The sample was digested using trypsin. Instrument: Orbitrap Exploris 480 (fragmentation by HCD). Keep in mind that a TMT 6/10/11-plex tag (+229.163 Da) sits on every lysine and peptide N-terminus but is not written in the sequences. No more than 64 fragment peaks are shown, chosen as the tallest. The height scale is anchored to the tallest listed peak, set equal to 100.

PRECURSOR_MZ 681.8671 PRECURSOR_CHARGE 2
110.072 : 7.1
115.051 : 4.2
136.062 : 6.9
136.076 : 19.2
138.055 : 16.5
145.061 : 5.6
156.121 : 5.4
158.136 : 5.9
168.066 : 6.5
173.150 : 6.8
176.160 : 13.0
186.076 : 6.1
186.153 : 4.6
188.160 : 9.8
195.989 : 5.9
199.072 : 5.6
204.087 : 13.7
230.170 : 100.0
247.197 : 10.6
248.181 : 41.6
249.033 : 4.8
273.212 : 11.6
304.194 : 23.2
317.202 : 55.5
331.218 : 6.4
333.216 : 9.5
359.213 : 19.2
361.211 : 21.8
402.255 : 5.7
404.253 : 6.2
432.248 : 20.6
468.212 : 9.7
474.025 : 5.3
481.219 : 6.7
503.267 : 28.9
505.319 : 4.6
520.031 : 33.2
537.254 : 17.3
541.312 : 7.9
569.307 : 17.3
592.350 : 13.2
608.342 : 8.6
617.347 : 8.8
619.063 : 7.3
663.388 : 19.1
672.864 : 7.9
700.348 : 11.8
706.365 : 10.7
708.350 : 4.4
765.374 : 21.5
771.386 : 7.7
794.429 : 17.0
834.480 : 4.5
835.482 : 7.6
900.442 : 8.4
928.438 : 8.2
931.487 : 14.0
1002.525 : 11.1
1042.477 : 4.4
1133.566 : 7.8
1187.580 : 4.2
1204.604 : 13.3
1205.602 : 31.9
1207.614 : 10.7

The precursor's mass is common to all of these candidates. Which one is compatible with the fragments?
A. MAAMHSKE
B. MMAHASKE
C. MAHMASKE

Answer C: MAHMASKE.

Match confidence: high, 99%
Fragment ions: 505.319 (y2), 592.350 (y3), 663.388 (y4), 794.429 (y5), 931.487 (y6), 1002.525 (y7), 361.211 (b1), 432.248 (b2), 569.307 (b3), 700.348 (b4), 771.386 (b5), 608.342 (b7 2+), 333.216 (a1), 404.253 (a2), 541.312 (a3), 672.864 (p-H2O 2+), 110.072 (H immonium), 230.170 (whole tag)